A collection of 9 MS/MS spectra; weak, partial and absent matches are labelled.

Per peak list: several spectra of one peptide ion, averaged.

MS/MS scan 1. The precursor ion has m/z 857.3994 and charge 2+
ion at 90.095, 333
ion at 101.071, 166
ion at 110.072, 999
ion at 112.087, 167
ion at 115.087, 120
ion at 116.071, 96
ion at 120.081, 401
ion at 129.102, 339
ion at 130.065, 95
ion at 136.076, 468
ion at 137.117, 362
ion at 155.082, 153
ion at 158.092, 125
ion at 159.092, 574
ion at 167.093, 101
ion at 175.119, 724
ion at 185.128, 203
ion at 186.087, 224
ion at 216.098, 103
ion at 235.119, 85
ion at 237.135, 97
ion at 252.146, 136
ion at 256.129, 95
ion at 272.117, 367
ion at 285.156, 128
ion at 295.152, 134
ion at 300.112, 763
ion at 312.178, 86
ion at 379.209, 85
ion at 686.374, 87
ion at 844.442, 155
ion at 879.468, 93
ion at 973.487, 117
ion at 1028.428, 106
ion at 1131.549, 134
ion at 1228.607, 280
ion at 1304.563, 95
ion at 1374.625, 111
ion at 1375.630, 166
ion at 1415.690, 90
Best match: C(pyrocam)RWPGTESAFQVHR
Reliability: very high
Modifications: cyclised carbamidomethylation on C1; Source protein: Uncharacterized N-acetyltransferase YhbS (yhbS, P63417)
Fragment matches:
| m/z | ion |
|---|---|
| 110.072 | imm. H |
| 300.112 | b2 |
| 175.119 | y1 |
| 159.092 | imm. W |
| 120.081 | imm. F |
| 272.117 | a2 |
| 1228.607 | y11 |
| 112.087 | imm. R-NH3 |
| 101.071 | imm. Q |
| 844.442 | y7 |
| 155.082 | int. PG |
| 1131.549 | y10 |
| 295.152 | y2-NH3 |
| 158.092 | y1-NH3 |
| 973.487 | y8 |
| 1028.428 | b9 |
| 237.135 | int. VH |
| 256.129 | int. PGT |
| 686.374 | y5 |
| 312.178 | y2 |

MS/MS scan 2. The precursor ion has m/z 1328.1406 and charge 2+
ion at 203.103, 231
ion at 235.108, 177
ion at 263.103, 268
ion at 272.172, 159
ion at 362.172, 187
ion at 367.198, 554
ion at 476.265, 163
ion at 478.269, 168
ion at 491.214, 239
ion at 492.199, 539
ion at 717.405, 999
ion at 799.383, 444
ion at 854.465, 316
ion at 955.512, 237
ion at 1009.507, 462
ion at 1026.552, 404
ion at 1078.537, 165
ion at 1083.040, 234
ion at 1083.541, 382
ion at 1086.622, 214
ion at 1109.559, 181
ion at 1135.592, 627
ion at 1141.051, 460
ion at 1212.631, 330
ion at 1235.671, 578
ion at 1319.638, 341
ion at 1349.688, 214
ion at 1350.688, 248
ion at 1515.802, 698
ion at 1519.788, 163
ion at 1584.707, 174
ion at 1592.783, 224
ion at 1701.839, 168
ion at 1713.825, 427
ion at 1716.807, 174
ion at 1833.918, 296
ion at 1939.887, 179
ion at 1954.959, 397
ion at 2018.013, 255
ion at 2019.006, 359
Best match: DFVEFPSQINEHWATHPQVFAR
Reliability: very high
Modifications: none; Source protein: Dipeptidyl carboxypeptidase (dcp, P24171)
Fragment matches:
| m/z | ion |
|---|---|
| 717.405 | y6 |
| 1009.507 | y17(2+) |
| 1026.552 | y9 |
| 1083.541 | y18(2+) isotope |
| 2019.006 | y17 isotope |
| 1319.638 | precursor-NH3(2+) |
| 1212.631 | y10 |
| 854.465 | y7 |
| 1833.918 | y15 |
| 263.103 | b2 |
| 2018.013 | y17 |
| 1350.688 | y11 isotope |
| 491.214 | b4 |
| 955.512 | y8 |
| 1083.040 | y18(2+) |
| 1592.783 | y13 |
| 1349.688 | y11 |
| 362.172 | b3 |
| 235.108 | a2 |

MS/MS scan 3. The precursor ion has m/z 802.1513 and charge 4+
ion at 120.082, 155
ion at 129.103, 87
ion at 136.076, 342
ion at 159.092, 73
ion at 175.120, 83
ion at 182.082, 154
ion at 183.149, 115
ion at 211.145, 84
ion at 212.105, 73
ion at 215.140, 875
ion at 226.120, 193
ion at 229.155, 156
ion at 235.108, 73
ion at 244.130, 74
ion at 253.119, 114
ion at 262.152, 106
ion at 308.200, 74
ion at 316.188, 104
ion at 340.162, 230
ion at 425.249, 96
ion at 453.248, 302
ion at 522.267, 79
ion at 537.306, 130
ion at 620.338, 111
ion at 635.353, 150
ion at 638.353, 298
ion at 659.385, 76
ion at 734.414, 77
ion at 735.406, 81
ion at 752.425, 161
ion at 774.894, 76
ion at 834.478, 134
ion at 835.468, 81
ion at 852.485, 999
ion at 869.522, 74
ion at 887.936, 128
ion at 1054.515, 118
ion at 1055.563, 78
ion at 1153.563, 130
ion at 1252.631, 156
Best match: APLGATEMGLIYVN(deam)PEGPDHSGEPLSAAAAIR
Reliability: low
Fragment matches:
| m/z | ion |
|---|---|
| 136.076 | imm. Y |
| 887.936 | y18(2+) |
| 175.120 | y1 |
| 659.385 | y7 |
| 774.894 | y16(2+) |
| 869.522 | y9 |

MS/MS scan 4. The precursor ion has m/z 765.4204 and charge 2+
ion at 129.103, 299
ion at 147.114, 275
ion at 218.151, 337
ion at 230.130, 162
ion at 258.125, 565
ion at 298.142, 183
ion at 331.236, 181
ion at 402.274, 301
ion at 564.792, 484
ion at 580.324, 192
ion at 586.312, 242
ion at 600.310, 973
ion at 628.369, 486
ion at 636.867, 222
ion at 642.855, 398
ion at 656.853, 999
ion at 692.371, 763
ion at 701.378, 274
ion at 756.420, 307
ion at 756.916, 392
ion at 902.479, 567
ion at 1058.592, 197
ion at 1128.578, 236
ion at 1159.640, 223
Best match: AWLTHRHPEALAK
Reliability: very high
Modifications: none; Source protein: Catalase-peroxidase (katG, P13029)
Fragment matches:
| m/z | ion |
|---|---|
| 656.853 | b11(2+) |
| 600.310 | b10(2+) |
| 692.371 | b12(2+) |
| 902.479 | b7 |
| 258.125 | b2 |
| 628.369 | y6 |
| 564.792 | b9(2+) |
| 756.916 | precursor-NH3(2+) |
| 218.151 | y2 |
| 756.420 | precursor-H2O(2+) |
| 402.274 | y4 |
| 129.103 | y1-H2O |
| 147.114 | y1 |
| 1128.578 | b9 |
| 1159.640 | y10 |
| 636.867 | y11(2+) |
| 1058.592 | y9 |
| 580.324 | y10(2+) |
| 298.142 | int. PEA |
| 331.236 | y3 |
| 230.130 | a2 |

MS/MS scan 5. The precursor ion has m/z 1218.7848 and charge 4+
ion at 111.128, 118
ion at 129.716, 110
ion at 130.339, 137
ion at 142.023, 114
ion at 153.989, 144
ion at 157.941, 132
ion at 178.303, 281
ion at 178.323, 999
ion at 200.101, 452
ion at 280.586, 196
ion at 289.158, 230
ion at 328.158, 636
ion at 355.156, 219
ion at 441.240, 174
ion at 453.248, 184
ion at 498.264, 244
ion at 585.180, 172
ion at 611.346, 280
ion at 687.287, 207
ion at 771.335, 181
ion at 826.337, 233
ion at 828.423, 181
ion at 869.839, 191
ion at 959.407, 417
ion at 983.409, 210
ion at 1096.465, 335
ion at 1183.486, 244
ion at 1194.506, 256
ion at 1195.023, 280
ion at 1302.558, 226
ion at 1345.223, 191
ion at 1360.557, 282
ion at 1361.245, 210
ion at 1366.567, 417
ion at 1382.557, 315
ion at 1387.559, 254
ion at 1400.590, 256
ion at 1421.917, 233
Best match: AQQLGITPEQM(ox)IGEM(ox)SQEHQTDFAGFNISYDNYHSTHSEENR
Reliability: high
Modifications: oxidation on M11 and oxidation on M15; Source protein: Methionine--tRNA ligase (metG, P00959)
Fragment matches:
| m/z | ion |
|---|---|
| 328.158 | b3 |
| 200.101 | b2 |
| 1366.567 | y23(2+) |
| 959.407 | y8 |
| 1096.465 | y9 |
| 611.346 | b6 |
| 1195.023 | y20(2+) isotope |
| 1194.506 | y20(2+) |
| 1387.559 | y35(3+) |
| 498.264 | b5 |
| 826.337 | y13(2+) |
| 289.158 | y2 |
| 355.156 | int. PEQ |
| 983.409 | y16(2+) |
| 687.287 | y11(2+) |
| 869.839 | y14(2+) |
| 771.335 | y6 |
| 441.240 | b4 |

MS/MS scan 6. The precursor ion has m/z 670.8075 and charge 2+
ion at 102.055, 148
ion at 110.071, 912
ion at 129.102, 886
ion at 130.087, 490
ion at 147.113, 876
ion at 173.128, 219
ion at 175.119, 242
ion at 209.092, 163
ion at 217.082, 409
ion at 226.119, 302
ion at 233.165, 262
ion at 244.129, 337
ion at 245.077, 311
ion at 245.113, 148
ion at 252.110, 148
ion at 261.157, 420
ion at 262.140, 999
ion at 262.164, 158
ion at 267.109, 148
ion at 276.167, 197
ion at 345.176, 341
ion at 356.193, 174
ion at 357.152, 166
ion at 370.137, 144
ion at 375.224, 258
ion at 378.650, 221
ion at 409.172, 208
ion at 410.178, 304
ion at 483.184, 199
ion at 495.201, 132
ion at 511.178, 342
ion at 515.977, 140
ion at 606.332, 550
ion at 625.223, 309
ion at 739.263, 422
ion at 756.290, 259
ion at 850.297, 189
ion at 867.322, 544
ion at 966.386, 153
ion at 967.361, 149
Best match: DEEHNNQVLN(deam)K
Reliability: very high
Modifications: deamidation on N10; Source protein: Malate synthase A (aceB, P08997)
Fragment matches:
| m/z | ion |
|---|---|
| 262.140 | y2 |
| 110.071 | imm. H |
| 129.102 | y1-H2O |
| 147.113 | y1 |
| 867.322 | b7 |
| 130.087 | y1-NH3 |
| 739.263 | b6 |
| 217.082 | a2 |
| 511.178 | b4 |
| 244.129 | y2-H2O |
| 245.077 | b2 |
| 625.223 | b5 |
| 375.224 | y3 |
| 483.184 | a4 |
| 850.297 | b7-NH3 |
| 357.152 | int. NNQ |
| 966.386 | b8 |
| 252.110 | int. HN |
| 102.055 | imm. E |
| 245.113 | y2-NH3 |
| 267.109 | int. EH |
| 370.137 | b6(2+) |
| 495.201 | int. EHNN |

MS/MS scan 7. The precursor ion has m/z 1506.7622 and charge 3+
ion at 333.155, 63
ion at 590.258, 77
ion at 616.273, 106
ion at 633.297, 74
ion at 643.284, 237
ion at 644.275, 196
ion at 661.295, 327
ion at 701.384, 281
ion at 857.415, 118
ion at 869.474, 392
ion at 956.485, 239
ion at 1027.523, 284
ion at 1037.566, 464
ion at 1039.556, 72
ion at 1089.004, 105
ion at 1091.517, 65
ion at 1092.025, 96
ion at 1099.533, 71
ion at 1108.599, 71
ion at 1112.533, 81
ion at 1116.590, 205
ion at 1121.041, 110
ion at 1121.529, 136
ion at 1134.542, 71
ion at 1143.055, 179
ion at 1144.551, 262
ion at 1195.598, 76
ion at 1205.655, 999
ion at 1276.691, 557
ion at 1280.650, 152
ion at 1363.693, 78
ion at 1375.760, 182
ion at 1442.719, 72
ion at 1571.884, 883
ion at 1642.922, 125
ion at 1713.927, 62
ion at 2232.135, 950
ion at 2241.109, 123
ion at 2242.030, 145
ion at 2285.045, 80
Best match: DAHTIGTRPDN(deam)GM(ox)LSLGVSYRFGQGEVAPVVAPAPAPAPEVQTK
Reliability: low
Fragment matches:
| m/z | ion |
|---|---|
| 1205.655 | y12 |
| 1571.884 | y16 |
| 1276.691 | y13 |
| 1037.566 | y10 |
| 869.474 | y8 |
| 701.384 | y6 |
| 1375.760 | y14 |
| 1121.529 | b21-NH3(2+) |
| 1642.922 | y17 |
| 1121.041 | b21-H2O(2+) |
| 1108.599 | y11 |
| 333.155 | int. FGQ |

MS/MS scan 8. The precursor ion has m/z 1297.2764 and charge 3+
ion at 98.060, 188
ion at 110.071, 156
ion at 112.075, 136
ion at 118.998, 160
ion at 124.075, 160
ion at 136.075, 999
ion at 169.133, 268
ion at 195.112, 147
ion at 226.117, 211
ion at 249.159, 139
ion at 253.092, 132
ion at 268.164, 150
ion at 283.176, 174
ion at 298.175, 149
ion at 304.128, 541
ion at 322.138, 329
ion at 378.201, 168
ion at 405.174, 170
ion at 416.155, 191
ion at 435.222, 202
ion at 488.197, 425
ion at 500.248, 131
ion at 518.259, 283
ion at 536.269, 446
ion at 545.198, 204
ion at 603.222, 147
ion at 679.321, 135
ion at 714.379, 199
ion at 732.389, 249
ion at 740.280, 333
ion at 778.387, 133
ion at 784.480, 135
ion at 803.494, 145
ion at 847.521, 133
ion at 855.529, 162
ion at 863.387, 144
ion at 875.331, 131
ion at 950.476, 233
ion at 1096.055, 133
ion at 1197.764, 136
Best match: ASYITPVPGGVGPM(ox)TVATLIEN(deam)TLQAC(cam)VEYHDPQDE
Reliability: low
Fragment matches:
| m/z | ion |
|---|---|
| 136.075 | imm. Y |
| 304.128 | b3-H2O |
| 536.269 | b5 |
| 488.197 | y4 |
| 740.280 | y6 |
| 322.138 | b3 |
| 518.259 | b5-H2O |
| 732.389 | b7 |
| 226.117 | int. PQ |
| 545.198 | int. EYHD |
| 435.222 | b4 |
| 714.379 | b7-H2O |
| 416.155 | int. YHD |
| 378.201 | int. YIT |
| 110.071 | imm. H |
| 298.175 | int. TPV |
| 603.222 | y5 |
| 253.092 | int. HD |

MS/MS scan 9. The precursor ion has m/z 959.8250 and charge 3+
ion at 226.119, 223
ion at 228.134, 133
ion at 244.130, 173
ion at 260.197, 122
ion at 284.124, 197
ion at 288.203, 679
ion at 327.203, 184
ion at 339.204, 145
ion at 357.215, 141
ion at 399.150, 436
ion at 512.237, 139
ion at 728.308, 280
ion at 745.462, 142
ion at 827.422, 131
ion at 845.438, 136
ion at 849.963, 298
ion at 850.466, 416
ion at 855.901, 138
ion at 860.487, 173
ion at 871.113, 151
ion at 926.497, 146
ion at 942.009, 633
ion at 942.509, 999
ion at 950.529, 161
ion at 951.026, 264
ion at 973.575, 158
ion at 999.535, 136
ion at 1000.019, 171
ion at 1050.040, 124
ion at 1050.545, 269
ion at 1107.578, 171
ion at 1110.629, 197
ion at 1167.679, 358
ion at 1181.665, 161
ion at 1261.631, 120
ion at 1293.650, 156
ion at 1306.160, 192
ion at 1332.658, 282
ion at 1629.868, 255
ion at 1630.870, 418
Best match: DKLGFGIYNVHM(ox)GFDPANADALAALLK
Reliability: low
Fragment matches:
| m/z | ion |
|---|---|
| 1167.679 | y12 |
| 226.119 | b2-H2O |
| 244.130 | b2 |
| 1107.578 | b10 |
| 339.204 | b3-H2O |
| 357.215 | b3 |
| 855.901 | b15(2+) |
| 260.197 | y2 |

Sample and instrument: In terms of species, the sample is from Escherichia coli. Fragmentation mode: HCD.